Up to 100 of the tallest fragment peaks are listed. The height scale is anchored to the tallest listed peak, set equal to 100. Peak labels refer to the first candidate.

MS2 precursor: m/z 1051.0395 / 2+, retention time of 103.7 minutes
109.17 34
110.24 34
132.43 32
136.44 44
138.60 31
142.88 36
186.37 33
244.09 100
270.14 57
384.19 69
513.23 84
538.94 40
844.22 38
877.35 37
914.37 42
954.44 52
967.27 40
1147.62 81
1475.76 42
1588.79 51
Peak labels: 270.14 is b2, 384.19 is b3, 513.23 is b4, 954.44 is b8, 1147.62 is y10, 1475.76 is y13
Best match: (fo)-LQNELDNVSTLLEEAEKK
ID confidence: uncertain
Precursor neutral mass: 2100.064 Da

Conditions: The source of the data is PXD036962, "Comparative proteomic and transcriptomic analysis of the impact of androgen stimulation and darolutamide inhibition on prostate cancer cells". Species of origin: Homo sapiens. Recorded for this sample: strain: VCaP; material: prostate cancer cell line. The enzyme used for digestion was trypsin. The instrument in this experiment was Q Exactive Plus; ions were fragmented by HCD.